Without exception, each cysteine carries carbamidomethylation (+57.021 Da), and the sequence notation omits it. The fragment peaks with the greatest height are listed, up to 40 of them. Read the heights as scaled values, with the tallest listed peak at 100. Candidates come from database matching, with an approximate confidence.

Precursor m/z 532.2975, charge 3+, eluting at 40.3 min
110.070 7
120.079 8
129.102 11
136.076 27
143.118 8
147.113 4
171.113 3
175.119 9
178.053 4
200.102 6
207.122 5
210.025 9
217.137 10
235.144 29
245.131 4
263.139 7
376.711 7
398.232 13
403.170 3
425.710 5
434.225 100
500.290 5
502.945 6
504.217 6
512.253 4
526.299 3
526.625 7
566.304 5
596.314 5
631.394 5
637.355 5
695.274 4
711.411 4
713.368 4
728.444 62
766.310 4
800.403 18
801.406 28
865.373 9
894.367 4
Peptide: APVRGDRDPPVLFR
Estimated confidence: 90%
Chemical formula: C71H115N23O19
Calculated monoisotopic mass: 1593.8740 Da
Bonds covered: 6 of 13
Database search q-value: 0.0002
Source protein: Zinc finger protein 688 (ZNF688, P0C7X2)
Location: 253-266
Residues the ladder does not order: A1-D6, P10-L12
Fragment annotation: y1 at 175.119, y5 at 631.394, y6 at 728.444, y8 2+ at 500.290, b6 at 596.314, b7 2+ at 376.711, b8 2+ at 434.225, b12 2+ at 637.355, b8-NH3 2+ at 425.710, precursor-H2O 3+ at 526.299, precursor-NH3 3+ at 526.625, imm F at 120.079

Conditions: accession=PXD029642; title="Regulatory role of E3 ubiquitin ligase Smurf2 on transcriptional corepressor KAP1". Species: Homo sapiens. Sample details: strain: HEK293T; material: cells; genotype: FLAG-KAP1 overexpression. Cleaved with trypsin. Which instrument and fragmentation? Q Exactive and HCD.